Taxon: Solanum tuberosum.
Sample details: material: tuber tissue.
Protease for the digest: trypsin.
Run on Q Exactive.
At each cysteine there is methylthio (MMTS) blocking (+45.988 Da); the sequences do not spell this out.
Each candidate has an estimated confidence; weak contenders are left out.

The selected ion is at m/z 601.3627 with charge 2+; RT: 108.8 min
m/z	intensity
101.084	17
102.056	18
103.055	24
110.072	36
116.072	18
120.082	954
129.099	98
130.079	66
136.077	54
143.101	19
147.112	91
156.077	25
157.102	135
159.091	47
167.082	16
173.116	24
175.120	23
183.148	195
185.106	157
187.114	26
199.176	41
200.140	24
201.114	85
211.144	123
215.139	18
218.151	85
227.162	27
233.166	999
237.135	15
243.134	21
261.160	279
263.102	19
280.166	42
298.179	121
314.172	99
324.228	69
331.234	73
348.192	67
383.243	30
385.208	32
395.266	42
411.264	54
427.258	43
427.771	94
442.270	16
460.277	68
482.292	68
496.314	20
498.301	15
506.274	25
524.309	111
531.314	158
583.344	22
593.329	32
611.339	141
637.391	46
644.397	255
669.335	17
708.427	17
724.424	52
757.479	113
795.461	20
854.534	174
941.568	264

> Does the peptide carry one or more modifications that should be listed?
None to report.

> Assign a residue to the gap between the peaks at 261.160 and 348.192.
The gap is 87.032, which matches serine (S), residue mass 87.032.

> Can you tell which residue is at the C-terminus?
Lysine (K).

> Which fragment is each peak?
147.112 → y1
218.151 → y2
331.234 → y3
460.277 → y4
531.314 → y5
644.397 → y6
757.479 → y7
854.534 → y8
427.771 → y8(2+)
941.568 → y9
261.160 → b2
348.192 → b3
200.140 → y2-H2O
442.270 → y4-H2O
233.166 → a2
183.148 → int(PI-CO)
211.144 → int(PI)
215.139 → int(EI-CO)
243.134 → int(EI)
280.166 → int(ISP-H2O)
298.179 → int(ISP)
314.172 → int(LAE)
324.228 → int(PIL)
385.208 → int(AEIA)
395.266 → int(PILA)
411.264 → int(ISPI)
427.258 → int(ILAE)
524.309 → int(PILAE)
637.391 → int(PILAEI)
102.056 → imm E
120.082 → imm F

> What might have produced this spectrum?
1) FISPILAEIAK [almost certain]

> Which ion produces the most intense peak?
For m/z 233.166, the assignment is a2: the first 2 residues (FI), charge 1+, minus CO.

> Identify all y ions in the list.
y1, y2, y3, y4, y5, y6, y7, y8 and y9.

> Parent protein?
Thioredoxin domain-containing protein (KY290_022789, A0ABQ7V5F7), residues 47 to 57.

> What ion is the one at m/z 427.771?
The peak at m/z 427.771 is assigned to y8(2+), which represents the last 8 residues (PILAEIAK), charge 2+.